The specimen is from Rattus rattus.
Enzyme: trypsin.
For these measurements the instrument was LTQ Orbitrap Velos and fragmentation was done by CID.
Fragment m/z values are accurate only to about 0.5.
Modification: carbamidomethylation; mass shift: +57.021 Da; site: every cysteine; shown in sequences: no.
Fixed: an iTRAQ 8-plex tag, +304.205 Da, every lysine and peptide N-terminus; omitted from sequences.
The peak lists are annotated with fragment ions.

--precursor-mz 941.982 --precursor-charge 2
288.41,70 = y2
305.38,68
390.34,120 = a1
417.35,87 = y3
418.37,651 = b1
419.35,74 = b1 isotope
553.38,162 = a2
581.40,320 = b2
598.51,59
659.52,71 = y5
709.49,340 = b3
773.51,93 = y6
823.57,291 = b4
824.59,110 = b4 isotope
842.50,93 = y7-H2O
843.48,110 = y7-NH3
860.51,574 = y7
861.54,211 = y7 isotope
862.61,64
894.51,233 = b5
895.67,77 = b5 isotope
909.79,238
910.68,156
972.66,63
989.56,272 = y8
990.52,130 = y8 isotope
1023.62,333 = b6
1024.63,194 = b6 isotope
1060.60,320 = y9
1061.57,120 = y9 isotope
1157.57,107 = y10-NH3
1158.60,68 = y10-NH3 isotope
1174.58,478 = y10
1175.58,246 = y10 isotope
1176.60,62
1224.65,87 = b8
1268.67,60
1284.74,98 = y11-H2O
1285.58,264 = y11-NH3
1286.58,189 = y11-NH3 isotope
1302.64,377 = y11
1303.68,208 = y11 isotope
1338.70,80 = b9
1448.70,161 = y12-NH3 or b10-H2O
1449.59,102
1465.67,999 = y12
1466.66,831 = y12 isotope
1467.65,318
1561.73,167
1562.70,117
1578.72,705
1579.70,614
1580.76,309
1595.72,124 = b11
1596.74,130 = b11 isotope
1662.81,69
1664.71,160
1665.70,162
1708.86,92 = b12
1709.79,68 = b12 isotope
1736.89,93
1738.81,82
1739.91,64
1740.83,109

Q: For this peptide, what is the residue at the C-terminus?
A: R, arginine.

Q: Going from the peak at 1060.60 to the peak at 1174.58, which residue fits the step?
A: Gap of 113.98 observed, consistent with residue mass 114.04 for asparagine (N).

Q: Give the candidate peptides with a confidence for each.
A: LYQNAESNNQELR, probability 0.99

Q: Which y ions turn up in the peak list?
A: y2, y3, y5, y6, y7, y8, y9, y10, y11 and y12.

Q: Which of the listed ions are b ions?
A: b1, b2, b3, b4, b5, b6, b8, b9, b11 and b12.